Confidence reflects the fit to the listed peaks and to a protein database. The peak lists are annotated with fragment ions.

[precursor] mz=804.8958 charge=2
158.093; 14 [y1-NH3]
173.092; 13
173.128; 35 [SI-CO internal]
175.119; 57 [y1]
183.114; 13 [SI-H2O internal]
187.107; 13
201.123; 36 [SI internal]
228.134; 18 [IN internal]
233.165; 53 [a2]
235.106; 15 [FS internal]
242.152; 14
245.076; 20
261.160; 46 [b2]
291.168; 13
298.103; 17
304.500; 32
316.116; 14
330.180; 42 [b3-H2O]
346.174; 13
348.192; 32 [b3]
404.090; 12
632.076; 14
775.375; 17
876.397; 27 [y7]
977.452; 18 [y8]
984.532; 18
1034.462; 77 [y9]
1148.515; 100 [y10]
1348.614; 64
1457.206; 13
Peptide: IFSINGTTEENLDR (99%)
Mods: none
Chemical formula: C68H109N19O26
Monoisotopic mass: 1607.7791 Da
Precursor error: -1.3 ppm
Share of listed intensity explained: 67%
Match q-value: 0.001
Protein match: Syntaxin-binding protein 3 (STXBP3, O00186)
Precursor neutral mass: 1607.777 Da
Peptide ends: one end was not made by the enzyme

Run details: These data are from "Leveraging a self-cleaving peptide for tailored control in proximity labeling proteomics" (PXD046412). The biological source of the sample is Homo sapiens. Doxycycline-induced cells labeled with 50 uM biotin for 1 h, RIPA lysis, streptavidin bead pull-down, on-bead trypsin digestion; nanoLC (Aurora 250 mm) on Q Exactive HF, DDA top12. Sample conditions: material: cells; extract: streptavidin pull-down of biotinylated proteins. Enzyme used for proteolysis: trypsin. The mass spectrometer used for acquisition was Q Exactive HF. These are deconvoluted peaks, so an ion of higher charge, the precursor included, can appear at its 1+ m/z.